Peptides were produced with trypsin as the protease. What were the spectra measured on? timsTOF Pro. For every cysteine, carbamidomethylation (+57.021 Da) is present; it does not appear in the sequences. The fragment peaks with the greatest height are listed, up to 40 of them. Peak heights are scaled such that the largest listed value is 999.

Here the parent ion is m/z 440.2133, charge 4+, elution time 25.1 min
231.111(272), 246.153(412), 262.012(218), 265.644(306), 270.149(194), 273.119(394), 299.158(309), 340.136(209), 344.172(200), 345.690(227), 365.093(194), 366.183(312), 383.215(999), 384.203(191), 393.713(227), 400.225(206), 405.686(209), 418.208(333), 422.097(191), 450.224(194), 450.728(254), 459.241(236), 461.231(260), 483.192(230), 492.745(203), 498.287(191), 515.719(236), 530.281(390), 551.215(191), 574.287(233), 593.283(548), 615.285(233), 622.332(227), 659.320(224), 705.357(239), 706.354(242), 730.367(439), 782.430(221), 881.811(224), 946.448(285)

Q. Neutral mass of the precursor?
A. Computed: 1756.824 Da. Method: (m/z − 1.00728) × 4.

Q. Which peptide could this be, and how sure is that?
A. DRKPEWSEAEFHAR
Probability correct: 99%

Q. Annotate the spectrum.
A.
383.215,y3
730.367,y6
246.153,y2
530.281,y4
366.183,y3-NH3
265.644,y4++
946.448,y8
659.320,y5
400.225,b3
450.224,b7++

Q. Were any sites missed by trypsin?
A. 1; cleavage was missed after R2.

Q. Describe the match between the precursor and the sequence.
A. We calculate m/z 440.2143, so the error is -2.3 ppm.

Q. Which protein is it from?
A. Transcriptional regulator TipR (tipR, A0A0H3C6G9), residues 152 to 165.